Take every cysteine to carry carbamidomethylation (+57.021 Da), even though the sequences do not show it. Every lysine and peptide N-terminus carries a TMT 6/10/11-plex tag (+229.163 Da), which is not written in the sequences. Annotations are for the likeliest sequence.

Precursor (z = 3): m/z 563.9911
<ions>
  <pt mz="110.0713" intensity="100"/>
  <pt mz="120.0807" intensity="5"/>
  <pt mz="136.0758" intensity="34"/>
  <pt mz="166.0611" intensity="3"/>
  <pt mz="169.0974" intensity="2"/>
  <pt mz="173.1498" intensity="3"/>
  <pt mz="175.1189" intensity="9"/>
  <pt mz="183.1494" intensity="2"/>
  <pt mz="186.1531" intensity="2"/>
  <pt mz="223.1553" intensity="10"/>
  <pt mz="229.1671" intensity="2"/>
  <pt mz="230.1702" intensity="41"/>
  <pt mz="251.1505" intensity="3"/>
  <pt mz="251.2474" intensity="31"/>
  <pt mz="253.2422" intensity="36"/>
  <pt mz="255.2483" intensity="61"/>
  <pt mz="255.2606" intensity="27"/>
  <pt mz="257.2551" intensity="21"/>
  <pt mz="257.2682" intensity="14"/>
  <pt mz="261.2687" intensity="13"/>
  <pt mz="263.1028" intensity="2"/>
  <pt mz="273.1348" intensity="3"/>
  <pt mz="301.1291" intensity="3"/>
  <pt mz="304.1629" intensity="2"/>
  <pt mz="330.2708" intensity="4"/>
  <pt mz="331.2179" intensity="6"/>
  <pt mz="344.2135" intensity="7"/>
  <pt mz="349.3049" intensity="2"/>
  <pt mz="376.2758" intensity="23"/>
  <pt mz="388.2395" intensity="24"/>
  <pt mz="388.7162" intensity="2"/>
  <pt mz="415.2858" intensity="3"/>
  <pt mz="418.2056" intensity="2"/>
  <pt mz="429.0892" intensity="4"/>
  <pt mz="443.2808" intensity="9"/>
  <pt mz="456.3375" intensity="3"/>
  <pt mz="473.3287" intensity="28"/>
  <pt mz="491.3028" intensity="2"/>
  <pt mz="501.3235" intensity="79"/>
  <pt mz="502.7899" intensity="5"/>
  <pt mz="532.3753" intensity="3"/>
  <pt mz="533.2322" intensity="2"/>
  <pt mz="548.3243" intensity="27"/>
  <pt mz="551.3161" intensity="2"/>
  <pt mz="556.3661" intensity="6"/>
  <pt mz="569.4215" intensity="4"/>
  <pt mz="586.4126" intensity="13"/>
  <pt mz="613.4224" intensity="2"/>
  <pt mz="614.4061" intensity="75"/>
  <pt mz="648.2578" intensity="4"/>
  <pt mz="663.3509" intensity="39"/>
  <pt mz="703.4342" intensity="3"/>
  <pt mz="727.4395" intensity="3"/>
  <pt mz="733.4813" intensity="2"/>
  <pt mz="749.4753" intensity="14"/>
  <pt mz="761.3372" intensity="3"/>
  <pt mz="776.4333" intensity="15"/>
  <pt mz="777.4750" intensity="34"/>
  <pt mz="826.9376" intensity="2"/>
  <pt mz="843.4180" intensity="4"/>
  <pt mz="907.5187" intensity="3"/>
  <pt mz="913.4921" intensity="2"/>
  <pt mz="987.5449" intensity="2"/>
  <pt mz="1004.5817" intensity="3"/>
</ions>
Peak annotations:
y1 376.2758
y2 491.3028
y3 548.3243
y4 663.3509
y5 776.4333
y6 913.4921
b1 331.2179
b2 388.2395
b3 501.3235
b4 614.4061
b5 777.4750
a3 473.3287
a4 586.4126
a5 749.4753
internal-HI-CO 223.1553
internal-HI 251.1505
internal-YH-CO 273.1348
internal-YH 301.1291
Imm-H 110.0713
Imm-Y 136.0758
cleaved tag 230.1702
Candidate: TGIIYHIDGDK
ID confidence: very strong, 99%
Alternative assignments: none found
Calculated mass: 1688.9503 Da
Cleavages seen: 10 of 10
Observed mass: 1688.951 Da
Residues whose order the peaks leave open: none
Likely co-fragmented peptide: NVLFSHLDDNER [z=3] - y1 175.1189, y2 304.1629, y3 418.2056, b2 443.2808, y4 533.2322, b3 556.3661, y5 648.2578, b4 703.4342, y6 761.3372

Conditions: Material from Cyprinodon variegatus was analysed. Recorded for this sample: run type: fraction series; material: liver; sex: male; TMT mix: 5 ethinyl estradiol 100 ng/L pools and 5 solvent control (DMSO) pools; time: 7 days exposure. Digestion was done with trypsin. MS used: LTQ Orbitrap Elite.